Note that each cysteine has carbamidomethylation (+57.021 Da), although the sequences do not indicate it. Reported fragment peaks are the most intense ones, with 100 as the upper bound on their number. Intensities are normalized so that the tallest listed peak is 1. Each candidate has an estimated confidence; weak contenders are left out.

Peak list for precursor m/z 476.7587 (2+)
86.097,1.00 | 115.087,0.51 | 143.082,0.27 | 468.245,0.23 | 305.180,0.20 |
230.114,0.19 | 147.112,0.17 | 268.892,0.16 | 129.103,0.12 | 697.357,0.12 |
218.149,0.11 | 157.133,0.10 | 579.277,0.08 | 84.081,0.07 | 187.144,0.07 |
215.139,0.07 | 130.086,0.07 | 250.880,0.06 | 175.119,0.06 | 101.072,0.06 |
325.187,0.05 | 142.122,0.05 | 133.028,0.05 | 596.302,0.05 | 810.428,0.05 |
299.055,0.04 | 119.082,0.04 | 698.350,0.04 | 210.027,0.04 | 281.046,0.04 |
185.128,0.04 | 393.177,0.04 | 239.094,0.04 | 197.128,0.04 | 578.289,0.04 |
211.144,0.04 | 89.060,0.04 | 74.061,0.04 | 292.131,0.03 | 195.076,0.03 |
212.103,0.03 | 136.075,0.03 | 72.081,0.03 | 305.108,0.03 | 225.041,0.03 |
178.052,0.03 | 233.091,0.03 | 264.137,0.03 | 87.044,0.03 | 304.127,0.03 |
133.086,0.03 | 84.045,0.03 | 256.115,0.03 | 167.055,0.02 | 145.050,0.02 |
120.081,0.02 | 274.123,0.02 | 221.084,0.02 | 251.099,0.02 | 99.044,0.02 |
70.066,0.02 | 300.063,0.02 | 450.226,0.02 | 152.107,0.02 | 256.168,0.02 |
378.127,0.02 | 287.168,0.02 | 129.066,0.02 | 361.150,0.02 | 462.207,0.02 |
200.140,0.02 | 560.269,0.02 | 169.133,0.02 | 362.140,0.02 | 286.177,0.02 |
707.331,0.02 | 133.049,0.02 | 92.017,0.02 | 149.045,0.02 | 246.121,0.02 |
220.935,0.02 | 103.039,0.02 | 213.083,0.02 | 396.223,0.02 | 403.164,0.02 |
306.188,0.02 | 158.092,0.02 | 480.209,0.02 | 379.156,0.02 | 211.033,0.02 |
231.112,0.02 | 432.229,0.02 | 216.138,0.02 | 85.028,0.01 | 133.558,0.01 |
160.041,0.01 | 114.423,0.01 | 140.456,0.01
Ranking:
1. AALTQYSAK, 99%
Formula: C42H69N11O14
Monoisotopic mass: 951.5025 Da
Precursor mass error: +0.3 ppm
Matched intensity: 69%
Bond coverage: 7 of 8
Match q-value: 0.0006
Organism: Mus musculus
Observed mass: 951.503 Da
Stretches of unproven order: none
Interpreted peaks: 74.061 is immonium T, 84.045 is immonium Q-NH3, 84.081 is immonium K-NH3, 86.097 is immonium L/I, 101.072 is immonium Q, 115.087 is a2+, 129.103 is y1-H2O+, 130.086 is y1-NH3+, 136.075 is immonium Y, 143.082 is b2+, 147.112 is y1+, 157.133 is AL-CO internal, 185.128 is AL internal, 187.144 is LT-CO internal, 197.128 is LT-H2O internal, 200.140 is y2-H2O+, 212.103 is TQ-H2O internal, 215.139 is LT internal, 218.149 is y2+, 230.114 is TQ internal, 256.168 is b3+, 286.177 is ALT internal, 287.168 is y3-H2O+, 292.131 is QY internal, 305.180 is y3+, 393.177 is TQY internal, 432.229 is y8-H2O++, 468.245 is y4+, 480.209 is TQYS internal, 578.289 is y5-H2O+, 579.277 is y5-NH3+, 596.302 is y5+, 697.357 is y6+, 810.428 is y7+

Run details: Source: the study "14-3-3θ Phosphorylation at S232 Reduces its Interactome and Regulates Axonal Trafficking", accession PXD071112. The analysed material came from Mus musculus. Conditions of this sample: material: cerebral cortex; genotype: 14-3-3θ S232A knock-in; sex: female; time: 3 months of age; extract: anti-14-3-3θ immunoprecipitation. Proteolytic enzyme: trypsin. MS2 spectra: HCD, acquired on LTQ Orbitrap Velos.